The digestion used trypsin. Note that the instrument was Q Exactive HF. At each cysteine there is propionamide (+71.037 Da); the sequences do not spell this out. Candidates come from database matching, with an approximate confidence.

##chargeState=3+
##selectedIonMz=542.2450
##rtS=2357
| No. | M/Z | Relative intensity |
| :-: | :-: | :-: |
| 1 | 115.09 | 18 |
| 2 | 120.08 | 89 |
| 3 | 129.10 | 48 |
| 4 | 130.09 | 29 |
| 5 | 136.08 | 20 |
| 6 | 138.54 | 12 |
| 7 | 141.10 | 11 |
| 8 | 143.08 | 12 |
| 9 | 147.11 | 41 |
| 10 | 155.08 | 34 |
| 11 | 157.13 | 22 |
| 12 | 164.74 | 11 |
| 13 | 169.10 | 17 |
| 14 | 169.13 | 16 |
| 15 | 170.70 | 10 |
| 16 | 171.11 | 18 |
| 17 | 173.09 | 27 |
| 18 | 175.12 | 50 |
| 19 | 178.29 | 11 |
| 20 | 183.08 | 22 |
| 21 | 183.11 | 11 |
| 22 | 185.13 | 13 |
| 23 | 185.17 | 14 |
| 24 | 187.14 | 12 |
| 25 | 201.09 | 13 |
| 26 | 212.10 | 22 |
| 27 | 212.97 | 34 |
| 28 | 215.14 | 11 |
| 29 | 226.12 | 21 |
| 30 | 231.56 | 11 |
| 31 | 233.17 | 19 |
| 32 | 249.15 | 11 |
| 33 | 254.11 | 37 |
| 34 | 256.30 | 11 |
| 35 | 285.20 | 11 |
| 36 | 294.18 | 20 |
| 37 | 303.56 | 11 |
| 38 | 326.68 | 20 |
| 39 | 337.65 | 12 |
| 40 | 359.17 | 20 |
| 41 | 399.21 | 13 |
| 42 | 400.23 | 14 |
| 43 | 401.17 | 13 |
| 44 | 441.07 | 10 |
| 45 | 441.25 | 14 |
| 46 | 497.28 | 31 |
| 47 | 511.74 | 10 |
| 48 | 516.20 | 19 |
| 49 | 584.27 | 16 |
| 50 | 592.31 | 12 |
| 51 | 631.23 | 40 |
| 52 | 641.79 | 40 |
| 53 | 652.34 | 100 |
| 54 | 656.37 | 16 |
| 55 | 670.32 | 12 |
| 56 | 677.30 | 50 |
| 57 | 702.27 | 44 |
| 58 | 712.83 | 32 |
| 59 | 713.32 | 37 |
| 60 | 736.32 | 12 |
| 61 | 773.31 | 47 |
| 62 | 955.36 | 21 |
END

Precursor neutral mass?
In daltons, 1623.713, from (m/z − 1.00728) × 3.

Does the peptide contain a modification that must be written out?
Nope.

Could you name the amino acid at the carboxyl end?
K, lysine.

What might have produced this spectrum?
#1 EAAADREDDPNFFK (very high, 99%)

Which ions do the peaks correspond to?
147.11 [y1]; 294.18 [y2]; 441.25 [y3]; 652.34 [y5]; 326.68 [y5++]; 584.27 [y9++]; 641.79 [y10++]; 677.30 [y11++]; 712.83 [y12++]; 201.09 [b2]; 129.10 [y1-H2O]; 130.09 [y1-NH3]; 183.08 [b2-H2O]; 254.11 [b3-H2O]; 173.09 [a2]; 359.17 [internal PNF]; 401.17 [internal DRE]; 516.20 [internal DRED]; 120.08 [imm F]

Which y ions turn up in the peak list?
y1, y2, y3, y5, y9, y10, y11 and y12.

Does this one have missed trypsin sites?
1 skipped, after R6.

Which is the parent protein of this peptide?
Glutamate dehydrogenase 1, mitochondrial (GLUD1, P00366), residues 55 to 68; number of other genes with the same peptide: 2.